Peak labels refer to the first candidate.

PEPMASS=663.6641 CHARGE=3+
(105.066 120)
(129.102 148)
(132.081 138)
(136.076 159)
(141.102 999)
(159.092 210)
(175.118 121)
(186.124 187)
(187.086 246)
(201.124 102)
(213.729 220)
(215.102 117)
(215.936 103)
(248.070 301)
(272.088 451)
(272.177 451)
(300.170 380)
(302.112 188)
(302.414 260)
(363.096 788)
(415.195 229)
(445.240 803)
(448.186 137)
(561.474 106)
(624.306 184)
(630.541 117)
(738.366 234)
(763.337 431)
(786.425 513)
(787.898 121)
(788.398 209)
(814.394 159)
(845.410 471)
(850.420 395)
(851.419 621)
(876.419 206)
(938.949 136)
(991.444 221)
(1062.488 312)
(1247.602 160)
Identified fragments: y5 (445.240) | y16(2+) (845.410) | a2 (272.177) | y8 (763.337) | b2 (300.170) | y11 (1062.488) | y14(2+) (738.366) | b3 (415.195) | y10 (991.444) | W immonium (159.092) | y15(2+) 13C (788.398) | y9 (876.419) | y2-H2O (186.124) | y12(2+) (624.306) | y12 (1247.602) | y1-H2O (129.102) | y15(2+) (787.898)
Matches:
- IWDVVEK[Carbamidomethyl]ADIGC[Carbamidomethyl]TPGSGK - 90%
Intensity explained: 43% | Bond coverage: 9 of 17 | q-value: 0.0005 | Taxon: Homo sapiens

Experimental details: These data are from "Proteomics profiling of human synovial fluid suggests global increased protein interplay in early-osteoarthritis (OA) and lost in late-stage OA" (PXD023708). Sample from Homo sapiens. Digestion protease: trypsin. Mass spectrometer: Q Exactive HF-X. Fragmentation method: HCD.